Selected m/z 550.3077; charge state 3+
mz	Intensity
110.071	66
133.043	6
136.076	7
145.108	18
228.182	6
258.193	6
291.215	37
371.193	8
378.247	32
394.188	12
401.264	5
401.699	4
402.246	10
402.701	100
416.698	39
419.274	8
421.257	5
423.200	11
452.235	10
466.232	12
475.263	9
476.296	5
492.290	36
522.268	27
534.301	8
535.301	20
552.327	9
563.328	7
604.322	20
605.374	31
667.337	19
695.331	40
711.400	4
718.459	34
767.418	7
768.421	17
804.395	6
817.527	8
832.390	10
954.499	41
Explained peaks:
  291.215 y1 +K(+144.10)
  378.247 y2 +S
  492.290 y3 +N
  605.374 y4 +L
  718.459 y5 +L
  817.527 y6 +V
  258.193 b1 +(+144.10)-I
  421.257 b2 +Y
  535.301 b3 +N
  695.331 b4 +C(+57.02)
  832.390 b5 +H
  416.698 b5++
  466.232 b6++ +V
  475.263 y3-NH3
  667.337 a4
  804.395 a5
  110.071 imm H
  133.043 imm C(cam)
  136.076 imm Y
  145.108 tag ion
Best match: (+144.10)-IYNC(+57.02)HVLLNSK(+144.10)
Match probability: 0.99
Close rivals: none
PTMs: an iTRAQ 4-plex tag on the N-terminus, carbamidomethylation on C4 and an iTRAQ 4-plex tag on K11 | Elemental formula: C68[13C]6H121N19[15N]2O19S | Explained intensity: 58% | Backbone bonds with an ion: 10 of 10 | Source protein: Deaminated glutathione amidase (Nit1, Q8VDK1) | Residues: 138-148 | Organism: Mus musculus | Stretches of unproven order: none

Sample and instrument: Source species: Mus musculus. Experimental condition: material: sperm; itraq mix: Cmtm4 knockout and wild type. Digestion was done with trypsin. Which instrument? Q Exactive.